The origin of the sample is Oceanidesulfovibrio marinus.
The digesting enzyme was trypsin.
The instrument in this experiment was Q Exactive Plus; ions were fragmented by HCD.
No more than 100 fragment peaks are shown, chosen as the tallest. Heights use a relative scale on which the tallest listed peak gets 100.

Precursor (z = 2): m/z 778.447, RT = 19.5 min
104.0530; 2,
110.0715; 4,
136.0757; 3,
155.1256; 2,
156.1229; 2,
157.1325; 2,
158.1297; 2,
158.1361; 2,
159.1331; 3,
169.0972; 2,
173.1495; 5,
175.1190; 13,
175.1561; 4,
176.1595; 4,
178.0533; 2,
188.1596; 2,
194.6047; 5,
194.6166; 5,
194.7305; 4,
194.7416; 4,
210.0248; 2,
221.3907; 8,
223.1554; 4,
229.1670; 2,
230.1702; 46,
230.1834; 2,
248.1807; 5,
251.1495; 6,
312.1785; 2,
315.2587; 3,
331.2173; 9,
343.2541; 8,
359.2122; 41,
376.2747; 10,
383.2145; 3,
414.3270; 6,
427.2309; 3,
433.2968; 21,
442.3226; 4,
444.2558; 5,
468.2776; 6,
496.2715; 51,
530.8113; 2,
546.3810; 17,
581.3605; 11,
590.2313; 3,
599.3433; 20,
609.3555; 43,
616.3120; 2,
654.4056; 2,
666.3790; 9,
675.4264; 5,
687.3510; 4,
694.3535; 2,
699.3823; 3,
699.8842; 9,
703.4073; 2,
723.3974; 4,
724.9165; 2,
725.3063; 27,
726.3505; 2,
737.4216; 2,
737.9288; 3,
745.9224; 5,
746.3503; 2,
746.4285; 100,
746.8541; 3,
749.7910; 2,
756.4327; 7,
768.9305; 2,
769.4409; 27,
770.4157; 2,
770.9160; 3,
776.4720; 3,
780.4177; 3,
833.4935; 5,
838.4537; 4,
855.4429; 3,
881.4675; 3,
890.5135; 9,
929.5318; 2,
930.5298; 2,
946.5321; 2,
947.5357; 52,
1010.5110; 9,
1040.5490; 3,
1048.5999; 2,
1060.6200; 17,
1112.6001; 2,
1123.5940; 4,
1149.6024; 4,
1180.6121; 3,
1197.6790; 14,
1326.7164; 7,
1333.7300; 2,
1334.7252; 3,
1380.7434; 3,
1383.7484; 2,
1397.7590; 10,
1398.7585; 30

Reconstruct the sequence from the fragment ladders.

Precursor (2+) at m/z 778.447: neutral mass 1554.879 Da.

y series, C-terminal end first, starting from the mass of water plus a proton (19.018):
y1 376.2747: +357.2569 = K(+229.16)
y2 433.2968: +57.0221 = G
y3 546.3810: +113.0842 = L/I
y4 675.4264: +129.0454 = E
y5 776.4720: +101.0456 = T
y6 833.4935: +57.0215 = G
y7 890.5135: +57.0200 = G
y8 947.5357: +57.0222 = G
y9 1060.6200: +113.0843 = L/I
y10 1197.6790: +137.0590 = H
Intact peptide (MH+) less the final y ion: 358.21 = E with the terminal +229.16

b series, N-terminal end first, starting from the mass of a proton (1.007):
b1 359.2122: +358.2049 = E with the terminal +229.16
b2 496.2715: +137.0593 = H
b3 609.3555: +113.0840 = L/I
b4 666.3790: +57.0235 = G
b5 723.3974: +57.0184 = G
b6 780.4177: +57.0203 = G
b7 881.4675: +101.0498 = T
b8 1010.5110: +129.0435 = E
b9 1123.5940: +113.0830 = L/I
b10 1180.6121: +57.0181 = G
Delta mass, final b ion to full peptide (MH+ minus water): 357.26 = K(+229.16)

The matching sequence is [+229.1629]-EHIGGGTELGK[+229.1629], which has a calculated mass of 1554.877 Da. Caveat: nothing in these steps tells L from I.

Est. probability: 99%
Ions assigned: 947.54 y8; 496.27 b2; 230.17 tag ion; 609.36 b3; 359.21 b1; 769.44 p-H2O++; 433.30 y2; 599.34 y10++; 546.38 y3; 1060.62 y9; 1197.68 y10; 581.36 a3; 376.27 y1; 1010.51 b8; 666.38 b4; 331.22 a1; 890.51 y7; 468.28 a2; 251.15 int HI; 675.43 y4; 833.49 y6; 723.40 b5; 1123.59 b9; 223.16 int HI-CO; 110.07 H immonium; 1180.61 b10; 776.47 y5; 881.47 b7; 780.42 b6; 530.81 y9++; 930.53 y8-H2O iso1; 929.53 y8-H2O